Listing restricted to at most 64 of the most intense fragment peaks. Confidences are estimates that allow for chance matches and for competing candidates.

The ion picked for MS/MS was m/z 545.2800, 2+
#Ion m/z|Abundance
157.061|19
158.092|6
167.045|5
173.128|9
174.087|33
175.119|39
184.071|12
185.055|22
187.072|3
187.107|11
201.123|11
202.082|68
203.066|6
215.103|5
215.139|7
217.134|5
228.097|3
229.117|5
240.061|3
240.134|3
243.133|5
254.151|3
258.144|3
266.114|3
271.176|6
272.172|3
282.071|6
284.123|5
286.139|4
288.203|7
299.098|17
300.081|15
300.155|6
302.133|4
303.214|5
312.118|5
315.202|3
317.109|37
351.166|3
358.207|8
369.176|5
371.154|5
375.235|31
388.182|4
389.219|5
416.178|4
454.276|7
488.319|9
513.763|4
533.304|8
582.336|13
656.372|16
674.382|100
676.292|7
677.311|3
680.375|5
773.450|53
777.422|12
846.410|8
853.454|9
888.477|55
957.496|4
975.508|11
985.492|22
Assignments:
m/z 175.119: y1+
m/z 288.203: y2+
m/z 375.235: y3+
m/z 488.319: y4+
m/z 674.382: y6+
m/z 773.450: y7+
m/z 888.477: y8+
m/z 975.508: y9+
m/z 202.082: b2+
m/z 317.109: b3+
m/z 416.178: b4+
m/z 158.092: y1-NH3+
m/z 271.176: y2-NH3+
m/z 358.207: y3-NH3+
m/z 656.372: y6-H2O+
m/z 957.496: y9-H2O+
m/z 184.071: b2-H2O+
m/z 185.055: b2-NH3+
m/z 299.098: b3-H2O+
m/z 300.081: b3-NH3+
m/z 174.087: a2+
m/z 388.182: a4+
m/z 173.128: internal IS-CO
m/z 187.072: internal EG
m/z 187.107: internal DV-CO
m/z 201.123: internal IS
m/z 203.066: internal SD
m/z 215.103: internal DV
m/z 229.117: internal VE
m/z 240.134: internal GIS-H2O
m/z 258.144: internal GIS
m/z 284.123: internal SDV-H2O
m/z 286.139: internal VEG
m/z 300.155: internal EGI
m/z 302.133: internal SDV
Putative IDs:
  NSDVEGISIR (confidence 99%)
Molecular formula: C44H76N14O18
Monoisotopic mass: 1088.5462 Da
Intensity explained: 77%
Cleavages seen: 8 of 9
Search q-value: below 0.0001
Protein match: Type I restriction-modification system, S subunit (hsdS, Q5LPW5)
Position in protein: 145-154
Taxon: Ruegeria pomeroyi
Order taken from the database: E5-G6

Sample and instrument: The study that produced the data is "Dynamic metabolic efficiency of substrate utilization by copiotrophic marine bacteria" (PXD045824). Organisms in this study: Alteromonas macleodii and Ruegeria pomeroyi DSS-3. Sample details: strain: DSS-3; material: cells; medium: acetate. Digested with trypsin. Run on Orbitrap Fusion.